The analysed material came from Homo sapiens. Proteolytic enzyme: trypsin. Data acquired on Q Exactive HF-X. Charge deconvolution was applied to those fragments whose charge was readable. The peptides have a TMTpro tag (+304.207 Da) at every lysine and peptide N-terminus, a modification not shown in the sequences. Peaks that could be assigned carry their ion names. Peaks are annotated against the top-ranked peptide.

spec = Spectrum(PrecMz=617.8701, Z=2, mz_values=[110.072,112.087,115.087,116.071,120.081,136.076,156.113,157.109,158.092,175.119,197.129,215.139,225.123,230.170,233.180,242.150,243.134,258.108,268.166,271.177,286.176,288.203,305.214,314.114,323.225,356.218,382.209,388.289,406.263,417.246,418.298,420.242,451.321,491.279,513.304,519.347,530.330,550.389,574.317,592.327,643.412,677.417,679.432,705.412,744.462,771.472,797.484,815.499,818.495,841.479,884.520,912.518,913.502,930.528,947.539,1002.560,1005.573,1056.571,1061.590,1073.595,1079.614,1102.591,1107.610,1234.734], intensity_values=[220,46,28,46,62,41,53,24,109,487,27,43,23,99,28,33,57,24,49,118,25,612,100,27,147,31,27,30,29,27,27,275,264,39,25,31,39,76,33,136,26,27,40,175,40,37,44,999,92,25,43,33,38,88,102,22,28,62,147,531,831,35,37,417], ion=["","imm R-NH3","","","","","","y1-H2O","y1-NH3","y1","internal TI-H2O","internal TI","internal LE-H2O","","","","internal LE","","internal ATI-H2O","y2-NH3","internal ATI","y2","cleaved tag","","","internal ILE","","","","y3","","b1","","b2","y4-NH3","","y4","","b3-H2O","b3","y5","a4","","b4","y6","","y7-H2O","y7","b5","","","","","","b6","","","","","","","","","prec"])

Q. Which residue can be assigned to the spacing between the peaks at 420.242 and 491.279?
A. Gap of 71.037 observed, consistent with residue mass 71.037 for alanine (A).

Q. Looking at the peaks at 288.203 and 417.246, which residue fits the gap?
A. Subtraction gives 129.043, which matches the residue mass of glutamate (E) (129.043).

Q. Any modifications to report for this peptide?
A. Yes. On the peptide: deamidation on N1.

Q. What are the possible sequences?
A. N[+0.9840]ATILELR (secure, 99%)

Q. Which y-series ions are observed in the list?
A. y1, y2, y3, y4, y5, y6 and y7.

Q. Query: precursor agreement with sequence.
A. The m/z should be 617.8699 in theory, so the error is +0.2 ppm.

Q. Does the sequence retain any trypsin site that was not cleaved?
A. No.